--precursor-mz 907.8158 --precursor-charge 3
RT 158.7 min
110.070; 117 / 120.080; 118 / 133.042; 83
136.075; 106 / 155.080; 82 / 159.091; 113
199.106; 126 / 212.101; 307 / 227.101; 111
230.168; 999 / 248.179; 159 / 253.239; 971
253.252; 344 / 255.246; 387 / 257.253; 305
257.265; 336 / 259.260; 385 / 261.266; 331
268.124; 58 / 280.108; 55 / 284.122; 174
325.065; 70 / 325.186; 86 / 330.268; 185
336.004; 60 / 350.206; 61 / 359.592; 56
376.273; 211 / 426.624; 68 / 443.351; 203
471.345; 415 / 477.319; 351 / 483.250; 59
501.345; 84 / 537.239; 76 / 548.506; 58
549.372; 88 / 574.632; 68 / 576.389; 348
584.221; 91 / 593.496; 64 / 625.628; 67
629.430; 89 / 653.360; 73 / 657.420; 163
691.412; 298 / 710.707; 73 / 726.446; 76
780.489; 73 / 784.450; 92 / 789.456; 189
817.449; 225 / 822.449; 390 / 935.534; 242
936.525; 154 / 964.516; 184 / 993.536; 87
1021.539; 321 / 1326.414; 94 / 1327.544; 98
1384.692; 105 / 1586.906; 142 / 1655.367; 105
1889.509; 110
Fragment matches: 376.273 is y1 +K[TMT6plex] | 477.319 is y2 +T | 576.389 is y3 +V | 691.412 is y4 +D | 822.449 is y5 +M | 935.534 is y6 +L | 471.345 is b2 +K[TMT6plex]I | 657.420 is b3 +W | 817.449 is b4 +C[Carbamidomethyl] | 964.516 is b5 +F | 1021.539 is b6 +G | 330.268 is a1 | 443.351 is a2 | 629.430 is a3 | 789.456 is a4 | 936.525 is a5 | 284.122 is int(GPE) | 325.186 is int(PNL) | 120.080 is imm(F) | 133.042 is imm(C(cam)) | 159.091 is imm(W) | 230.168 is tag ion
Top candidate: K[TMT6plex]IWC[Carbamidomethyl]FGPEGTGPNLLMDVTK[TMT6plex]
Confidence: secure
Modifications: a TMT 6/10/11-plex tag on K1, carbamidomethylation on C4 and a TMT 6/10/11-plex tag on K20
Elemental formula: C118[13C]8H199N27[15N]2O33S2
Calculated monoisotopic mass: 2720.4436 Da
Error: -6.6 ppm
Cleavages seen: 11 of 19
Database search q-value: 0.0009
Observed mass: 2720.426 Da
Residues the ladder does not order: K1-I2, P7-L14

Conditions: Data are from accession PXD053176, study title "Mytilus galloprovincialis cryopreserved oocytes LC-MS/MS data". The material is from Mytilus galloprovincialis. Sample conditions: material: oocytes; multiplexed conditions: seawater control, DMSO 1.5 M, ethylene glycol 1.5 M, each cryoprotectant with flash freezing or monitored slow freezing; fraction: 7. Proteins were subjected to digestion with trypsin. Instrument for these spectra: LTQ Orbitrap Elite.